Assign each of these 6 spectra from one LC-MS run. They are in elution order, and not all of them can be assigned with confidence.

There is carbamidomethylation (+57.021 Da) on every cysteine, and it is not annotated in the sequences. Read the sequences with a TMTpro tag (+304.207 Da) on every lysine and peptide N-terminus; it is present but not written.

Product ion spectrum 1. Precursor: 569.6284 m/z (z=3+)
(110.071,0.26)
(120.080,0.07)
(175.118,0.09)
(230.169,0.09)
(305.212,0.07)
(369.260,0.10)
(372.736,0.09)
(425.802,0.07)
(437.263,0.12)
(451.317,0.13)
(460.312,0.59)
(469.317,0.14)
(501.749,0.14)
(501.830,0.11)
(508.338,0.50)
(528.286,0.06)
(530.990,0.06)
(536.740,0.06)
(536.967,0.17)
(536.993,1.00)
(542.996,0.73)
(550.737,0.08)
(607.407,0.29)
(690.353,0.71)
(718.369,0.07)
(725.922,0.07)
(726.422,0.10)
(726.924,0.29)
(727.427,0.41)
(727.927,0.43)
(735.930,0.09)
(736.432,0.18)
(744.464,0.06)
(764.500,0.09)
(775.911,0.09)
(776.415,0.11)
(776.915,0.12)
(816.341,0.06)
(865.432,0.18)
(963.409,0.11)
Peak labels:
y1 +K 451.317
y2 +G 508.338
y3 +V 607.407
y4 +H 744.464
y4^2+ 372.736
b5 816.341
b6 +F 963.409
b7^2+ +H 550.737
b5-H3PO4 718.369
b6-H3PO4 865.432
b7-H3PO4^2+ 501.749
p-H3PO4^3+ 536.967
imm H 110.071
imm F 120.080
whole tag 305.212
Likeliest peptide: S[+79.9663]SGEAFHVGK
Conf.: 0.60
Other possibilities: SS[+79.9663]GEAFHVGK 0.40
Too few site-determining ions to place the modification firmly.

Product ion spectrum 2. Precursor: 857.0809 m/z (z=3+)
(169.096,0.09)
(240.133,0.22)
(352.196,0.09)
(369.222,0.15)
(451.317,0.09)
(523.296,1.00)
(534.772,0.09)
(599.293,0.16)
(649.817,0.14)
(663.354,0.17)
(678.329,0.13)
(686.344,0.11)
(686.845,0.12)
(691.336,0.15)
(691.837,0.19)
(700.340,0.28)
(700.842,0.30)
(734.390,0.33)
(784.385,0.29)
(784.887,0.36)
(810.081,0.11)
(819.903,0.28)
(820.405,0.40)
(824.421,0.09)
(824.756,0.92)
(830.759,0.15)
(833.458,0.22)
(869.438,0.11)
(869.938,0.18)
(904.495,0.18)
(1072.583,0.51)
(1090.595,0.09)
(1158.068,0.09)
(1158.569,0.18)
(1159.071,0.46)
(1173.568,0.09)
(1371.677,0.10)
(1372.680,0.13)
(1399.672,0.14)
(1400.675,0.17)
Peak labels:
y3 +PPR 369.222
y5 +PG 523.296
b5^2+ 534.772
b6^2+ +E 599.293
b7^2+ +T 649.817
b8 +T 1399.672
b8^2+ 700.340
b10^2+ +PA 784.385
b11^2+ +A 819.903
b12^2+ +V 869.438
y3-NH3 352.196
y7-H3PO4 663.354
y8-H3PO4 734.390
y9-H3PO4 833.458
y10-H3PO4 904.495
y12-H3PO4 1072.583
b8-H2O^2+ 691.336
a8 1371.677
p-H3PO4^3+ 824.421
PA internal 169.096
PAA internal 240.133
b8-H2O^2+ isotope 691.837
b8^2+ isotope 700.842
b10^2+ isotope 784.887
b11^2+ isotope 820.405
b12^2+ isotope 869.938
a8 isotope 1372.680
b8 isotope 1400.675
Likeliest peptide: RYWEEETTPAAVAAS[+79.9663]PGPPR
Conf.: 0.98
Other possibilities: none
Elemental formula: C105[13C]7H171N28[15N]2O37P

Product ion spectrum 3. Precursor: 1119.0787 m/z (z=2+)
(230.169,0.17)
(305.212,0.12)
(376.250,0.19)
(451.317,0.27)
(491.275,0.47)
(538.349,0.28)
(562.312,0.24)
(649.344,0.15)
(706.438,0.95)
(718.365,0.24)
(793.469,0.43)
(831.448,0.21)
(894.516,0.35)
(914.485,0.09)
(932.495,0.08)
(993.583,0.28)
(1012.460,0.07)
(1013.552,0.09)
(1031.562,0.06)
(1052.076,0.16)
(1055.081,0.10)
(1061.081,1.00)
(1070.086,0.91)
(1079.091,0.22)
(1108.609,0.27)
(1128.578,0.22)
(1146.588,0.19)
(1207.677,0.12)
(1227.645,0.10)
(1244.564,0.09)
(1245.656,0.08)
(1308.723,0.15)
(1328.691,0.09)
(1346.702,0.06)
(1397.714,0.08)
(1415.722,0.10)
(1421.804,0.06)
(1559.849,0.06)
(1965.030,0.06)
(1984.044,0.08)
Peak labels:
y1 +K 451.317
y2 +S 538.349
y4 +PA 706.438
y5 +S 793.469
y6 +T 894.516
y7 +V 993.583
y8 +D 1108.609
y9 +V 1207.677
y10 +T 1308.723
y11 +L 1421.804
b1 +A 376.250
b2 +D 491.275
b3 +A 562.312
b4 +S 649.344
b9 1244.564
b5-H3PO4 718.365
b6-H3PO4 831.448
b7-H3PO4 932.495
b7-H2O 1012.460
b8-H3PO4 1031.562
b9-H3PO4 1146.588
b10-H3PO4 1245.656
b11-H3PO4 1346.702
p-H3PO4^2+ 1070.086
whole tag 305.212
Likeliest peptide: ADASS[+79.9663]LTVDVTSPASK
Conf.: 0.98
Other possibilities: none
Elemental formula: C80[13C]14H160N19[15N]4O36P

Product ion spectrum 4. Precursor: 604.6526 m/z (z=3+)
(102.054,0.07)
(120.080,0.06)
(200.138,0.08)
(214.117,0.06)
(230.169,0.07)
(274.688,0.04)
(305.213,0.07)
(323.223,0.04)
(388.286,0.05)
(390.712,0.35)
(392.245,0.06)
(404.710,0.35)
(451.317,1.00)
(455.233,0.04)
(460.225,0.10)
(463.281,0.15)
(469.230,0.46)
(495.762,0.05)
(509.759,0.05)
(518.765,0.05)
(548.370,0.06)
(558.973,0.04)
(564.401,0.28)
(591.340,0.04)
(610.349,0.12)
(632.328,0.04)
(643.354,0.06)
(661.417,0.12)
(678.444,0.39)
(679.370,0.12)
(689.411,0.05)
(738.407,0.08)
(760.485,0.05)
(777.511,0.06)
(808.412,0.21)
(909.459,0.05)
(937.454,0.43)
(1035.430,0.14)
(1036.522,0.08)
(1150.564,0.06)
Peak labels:
y1 +K 451.317
y2 +I 564.401
y3 +N 678.444
y4 +V 777.511
b1 +S 392.245
b2 +A 463.281
b3 +F 610.349
b6 +S[+79.9663]EE 1035.430
y3-NH3 661.417
y4-NH3 760.485
b4-H3PO4 679.370
b5-H3PO4 808.412
b6-H3PO4 937.454
b7-H3PO4 1036.522
b8-H3PO4 1150.564
VN internal 214.117
imm E 102.054
imm F 120.080
whole tag 305.213
Likeliest peptide: SAFS[+79.9663]EEVNIK
Conf.: 0.98
Other possibilities: none
Elemental formula: C65[13C]14H129N14[15N]4O27P

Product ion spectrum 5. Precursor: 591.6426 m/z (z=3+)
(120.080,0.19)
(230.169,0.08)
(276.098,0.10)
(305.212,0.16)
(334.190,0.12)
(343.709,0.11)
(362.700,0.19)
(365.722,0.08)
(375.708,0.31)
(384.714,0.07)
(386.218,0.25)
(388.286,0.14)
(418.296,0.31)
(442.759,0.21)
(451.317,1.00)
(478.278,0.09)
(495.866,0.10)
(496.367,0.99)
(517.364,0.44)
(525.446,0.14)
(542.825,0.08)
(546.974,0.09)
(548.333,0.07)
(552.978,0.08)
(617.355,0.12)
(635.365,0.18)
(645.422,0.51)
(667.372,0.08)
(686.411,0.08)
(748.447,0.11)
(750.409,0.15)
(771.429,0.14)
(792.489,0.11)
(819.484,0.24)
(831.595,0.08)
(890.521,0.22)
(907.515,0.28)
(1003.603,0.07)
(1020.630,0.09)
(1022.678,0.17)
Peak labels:
y1 +K 451.317
b1 +L 418.296
b2 +V 517.364
b3 +Q 645.422
b4 +F 792.489
b5 +D 907.515
y3-H3PO4 667.372
y3-H3PO4^2+ 334.190
y4-H3PO4^2+ 384.714
imm F 120.080
whole tag 305.212
Likeliest peptide: LVQFDTS[+79.9663]M[+15.9949]K
Conf.: 0.95
Other possibilities: none
Elemental formula: C63[13C]14H128N13[15N]4O25PS

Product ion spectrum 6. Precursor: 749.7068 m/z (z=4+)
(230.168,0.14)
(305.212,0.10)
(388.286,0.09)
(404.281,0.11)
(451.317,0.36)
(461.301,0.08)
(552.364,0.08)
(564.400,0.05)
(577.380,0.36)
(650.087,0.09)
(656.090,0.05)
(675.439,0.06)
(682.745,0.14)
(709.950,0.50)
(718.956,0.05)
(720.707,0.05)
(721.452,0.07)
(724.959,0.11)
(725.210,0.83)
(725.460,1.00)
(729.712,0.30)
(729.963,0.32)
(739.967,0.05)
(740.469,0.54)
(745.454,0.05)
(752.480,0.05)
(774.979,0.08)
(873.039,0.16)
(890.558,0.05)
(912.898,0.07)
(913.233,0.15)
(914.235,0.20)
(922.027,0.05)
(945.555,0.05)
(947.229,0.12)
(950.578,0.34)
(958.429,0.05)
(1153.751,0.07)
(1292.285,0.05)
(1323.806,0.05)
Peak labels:
y1 +K 451.317
y2 +T 552.364
y4 +SL 752.480
y6 +PT 950.578
y8^2+ +PK 740.469
y11^2+ +PVS[+79.9663] 922.027
b1 +V 404.281
b2 +G 461.301
b4 +FL 721.452
b5 +K 1153.751
b5^2+ 577.380
b7^2+ +PV 675.439
b10^3+ +S[+79.9663]PK 682.745
y9-H3PO4^2+ 774.979
y11-H3PO4^2+ 873.039
b8-H3PO4^2+ 709.950
p-H3PO4^4+ 725.210
p-NH3^4+ 745.454
whole tag 305.212
p-H3PO4^4+ isotope 725.460
Likeliest peptide: VGFLKPVS[+79.9663]PKPTSLTK
Conf.: 0.99
Other possibilities: none
Elemental formula: C112[13C]28H236N23[15N]8O36P

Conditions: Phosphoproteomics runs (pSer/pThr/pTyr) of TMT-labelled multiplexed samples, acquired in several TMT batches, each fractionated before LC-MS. Conditions of this sample: fraction: 6. Peptides were produced with trypsin as the protease. Fragmented by HCD.